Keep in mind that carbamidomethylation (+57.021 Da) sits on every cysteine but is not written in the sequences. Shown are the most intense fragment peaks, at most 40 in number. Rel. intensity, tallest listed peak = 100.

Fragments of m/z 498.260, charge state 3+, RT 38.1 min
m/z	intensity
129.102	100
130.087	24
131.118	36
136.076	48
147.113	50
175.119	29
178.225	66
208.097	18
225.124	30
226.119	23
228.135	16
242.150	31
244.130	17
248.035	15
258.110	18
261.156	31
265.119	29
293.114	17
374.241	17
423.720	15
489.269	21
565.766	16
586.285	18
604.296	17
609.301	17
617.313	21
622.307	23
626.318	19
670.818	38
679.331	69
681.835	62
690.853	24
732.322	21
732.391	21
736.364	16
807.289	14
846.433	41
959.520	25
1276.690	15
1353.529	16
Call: LQEYLNKDDINK, probability 99%
Modified residues: none
Formula: C65H105N17O23
Calculated mass: 1491.7569 Da
Explained intensity: 60%
Backbone bonds with an ion: 9 of 11
Taxon: Plasmodium berghei
Order not shown by the fragments: L1-Q2, E3-Y4
Matched peaks: 147.113 is y1, 261.156 is y2, 374.241 is y3, 489.269 is y4, 604.296 is y5, 732.391 is y6, 846.433 is y7, 423.720 is y7(2+), 959.520 is y8, 626.318 is y10(2+), 242.150 is b2, 129.102 is y1-18, 130.087 is y1-17, 244.130 is y2-17, 586.285 is y5-18, 617.313 is y10-18(2+), 681.835 is y11-17(2+), 225.124 is b2-17, 228.135 is internal LN, 258.110 is internal QE, 265.119 is internal EY-28, 293.114 is internal EY, 136.076 is imm. Y

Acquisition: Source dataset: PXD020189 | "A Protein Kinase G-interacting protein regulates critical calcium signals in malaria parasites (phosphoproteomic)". Sample: Plasmodium berghei ANKA. Sample conditions: strain: ANKA. enzyme=trypsin. The spectra were recorded on Orbitrap Fusion Lumos.